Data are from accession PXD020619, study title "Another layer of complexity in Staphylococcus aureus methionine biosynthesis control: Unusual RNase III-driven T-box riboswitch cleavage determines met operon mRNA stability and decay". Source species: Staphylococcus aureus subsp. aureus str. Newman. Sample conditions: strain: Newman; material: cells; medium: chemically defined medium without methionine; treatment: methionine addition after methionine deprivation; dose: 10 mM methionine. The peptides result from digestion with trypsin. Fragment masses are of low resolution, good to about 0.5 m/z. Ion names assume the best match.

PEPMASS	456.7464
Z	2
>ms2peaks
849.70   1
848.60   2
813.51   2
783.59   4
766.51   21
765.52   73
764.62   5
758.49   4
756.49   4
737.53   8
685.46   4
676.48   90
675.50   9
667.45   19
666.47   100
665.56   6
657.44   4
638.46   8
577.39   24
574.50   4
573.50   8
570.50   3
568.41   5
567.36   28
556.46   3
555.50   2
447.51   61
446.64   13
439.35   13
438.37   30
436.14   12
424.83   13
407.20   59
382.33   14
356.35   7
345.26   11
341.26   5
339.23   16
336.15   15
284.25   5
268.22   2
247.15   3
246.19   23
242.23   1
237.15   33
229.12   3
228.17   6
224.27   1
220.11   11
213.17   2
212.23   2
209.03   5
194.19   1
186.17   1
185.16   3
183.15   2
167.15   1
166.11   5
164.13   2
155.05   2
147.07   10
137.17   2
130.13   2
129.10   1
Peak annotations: y2 = 212.23; y5 = 577.39; y6 = 676.48; y7 = 813.51; y7++ = 407.20; b2 = 237.15; b3 = 336.15; b7 = 758.49; y1-H2O = 137.17; precursor-H2O++ = 447.51
Best match: VHVMYAGK(+8)
ID confidence: very strong, 99%
Competing matches: none
PTMs: a heavy SILAC label on K8
Molecular formula: C35[13C]6H65N9[15N]2O10S
Mass error: +0.4 ppm
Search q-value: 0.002
Protein: FeS assembly ATPase SufC (sufC, A0A0H3K7Q2)
Taxon: Staphylococcus aureus
Precursor neutral mass: 911.478 Da
Order not shown by the fragments: M4-A6